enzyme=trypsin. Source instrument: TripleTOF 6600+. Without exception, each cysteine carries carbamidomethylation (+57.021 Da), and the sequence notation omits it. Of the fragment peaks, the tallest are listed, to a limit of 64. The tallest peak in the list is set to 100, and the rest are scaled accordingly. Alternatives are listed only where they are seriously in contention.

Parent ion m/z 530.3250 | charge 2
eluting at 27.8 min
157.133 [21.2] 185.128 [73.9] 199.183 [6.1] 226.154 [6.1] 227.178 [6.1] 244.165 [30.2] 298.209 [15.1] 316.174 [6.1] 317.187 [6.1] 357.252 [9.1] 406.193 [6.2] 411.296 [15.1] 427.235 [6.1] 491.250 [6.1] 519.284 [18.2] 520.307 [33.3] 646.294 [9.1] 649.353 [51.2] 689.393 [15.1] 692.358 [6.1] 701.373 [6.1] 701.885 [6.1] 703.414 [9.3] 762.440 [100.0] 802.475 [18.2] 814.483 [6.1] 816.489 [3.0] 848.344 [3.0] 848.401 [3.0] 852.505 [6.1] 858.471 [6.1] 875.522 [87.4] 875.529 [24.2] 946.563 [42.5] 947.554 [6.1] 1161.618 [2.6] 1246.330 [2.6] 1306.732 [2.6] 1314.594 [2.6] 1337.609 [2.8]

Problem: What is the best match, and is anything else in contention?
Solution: LAIIEYIPK, 99%

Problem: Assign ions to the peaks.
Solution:
157.13,a2
185.13,b2
226.15,y2-H2O
244.17,y2
298.21,b3
316.17,y5-H2O++
357.25,y3
411.30,b4
519.28,int(IIEY)
520.31,y4
649.35,y5
703.41,b6
762.44,y6
816.49,b7
875.52,y7
946.56,y8

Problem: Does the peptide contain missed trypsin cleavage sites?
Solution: The peptide contains none.

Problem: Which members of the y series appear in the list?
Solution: y2, y3, y4, y5, y6, y7 and y8.